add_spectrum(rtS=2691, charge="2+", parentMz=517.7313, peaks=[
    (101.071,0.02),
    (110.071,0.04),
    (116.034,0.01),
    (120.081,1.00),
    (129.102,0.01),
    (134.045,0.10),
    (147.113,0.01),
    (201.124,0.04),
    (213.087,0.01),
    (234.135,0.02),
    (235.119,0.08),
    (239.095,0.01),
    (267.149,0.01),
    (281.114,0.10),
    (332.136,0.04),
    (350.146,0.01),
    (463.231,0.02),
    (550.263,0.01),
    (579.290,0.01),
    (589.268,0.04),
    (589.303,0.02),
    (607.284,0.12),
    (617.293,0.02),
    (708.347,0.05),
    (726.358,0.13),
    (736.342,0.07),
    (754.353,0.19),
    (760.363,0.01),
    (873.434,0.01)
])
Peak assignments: 134.045 (y1 +D) | 281.114 (y2 +F) | 235.119 (b2 +HP) | 350.146 (b3 +D) | 463.231 (b4 +L) | 550.263 (b5 +S) | 607.284 (b6 +G) | 754.353 (b7 +F) | 116.034 (y1-H2O) | 332.136 (b3-H2O) | 736.342 (b7-H2O) | 579.290 (a6) | 726.358 (a7) | 201.124 (internal LS) | 213.087 (internal PD) | 617.293 (internal PDLSGF) | 110.071 (Imm-H) | 120.081 (Imm-F)
Peptide matches:
1) HPDLSGFFD 0.99
Molecular formula: C48H63N11O15
Calculated mass: 1033.4505 Da
Share of listed intensity explained: 91%
Neutral mass: 1033.448 Da

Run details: The sample is from Mus musculus. Sample conditions: material: blood plasma. The protease here was trypsin. Fragmentation | HCD.